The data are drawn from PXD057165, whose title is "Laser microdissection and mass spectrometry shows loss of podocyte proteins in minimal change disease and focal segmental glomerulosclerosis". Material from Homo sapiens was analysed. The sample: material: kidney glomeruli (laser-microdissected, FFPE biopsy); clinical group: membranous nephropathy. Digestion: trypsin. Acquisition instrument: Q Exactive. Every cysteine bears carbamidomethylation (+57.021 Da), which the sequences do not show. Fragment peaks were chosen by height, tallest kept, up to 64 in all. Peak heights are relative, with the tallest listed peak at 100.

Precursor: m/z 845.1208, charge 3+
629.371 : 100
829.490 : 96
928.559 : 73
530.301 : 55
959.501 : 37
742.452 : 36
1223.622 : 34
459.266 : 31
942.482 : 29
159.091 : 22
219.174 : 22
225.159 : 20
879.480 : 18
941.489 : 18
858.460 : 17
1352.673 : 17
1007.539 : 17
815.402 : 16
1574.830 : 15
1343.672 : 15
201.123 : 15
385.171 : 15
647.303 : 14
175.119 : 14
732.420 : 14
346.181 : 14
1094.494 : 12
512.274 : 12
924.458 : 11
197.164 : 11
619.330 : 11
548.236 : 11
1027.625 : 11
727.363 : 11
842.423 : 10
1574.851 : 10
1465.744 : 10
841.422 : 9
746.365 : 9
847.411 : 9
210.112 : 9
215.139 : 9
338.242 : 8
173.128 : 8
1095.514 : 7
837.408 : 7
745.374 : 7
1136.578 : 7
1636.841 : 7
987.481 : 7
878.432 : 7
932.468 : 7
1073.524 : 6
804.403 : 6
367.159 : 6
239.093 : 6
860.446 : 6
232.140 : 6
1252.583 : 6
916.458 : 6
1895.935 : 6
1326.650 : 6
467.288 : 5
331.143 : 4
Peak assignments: 175.119 = y1 | 232.140 = y2 | 346.181 = y3 | 459.266 = y4 | 530.301 = y5 | 629.371 = y6 | 742.452 = y7 | 829.490 = y8 | 928.559 = y9 | 1027.625 = y10 | 1574.851 = y15 | 745.374 = b7 | 858.460 = b8 | 959.501 = b9 | 1343.672 = b13 | 512.274 = b5-H2O | 727.363 = b7-H2O | 841.422 = b8-NH3 | 941.489 = b9-H2O | 942.482 = b9-NH3 | 1326.650 = b13-NH3 | 173.128 = internal SI-CO | 201.123 = internal SI | 215.139 = internal IT | 385.171 = internal PGTE | 548.236 = internal PGTEY | 647.303 = internal PGTEYV
First choice: N(deam)SITLTNLTPGTEYVVSIVALNGR - 65%; alternatively NSITLTN(deam)LTPGTEYVVSIVALNGR - 25%
The site of the modification is ambiguous.
From protein: Fibronectin (FN1, P02751) | Residues: 1502-1525 | Protein's organism: Homo sapiens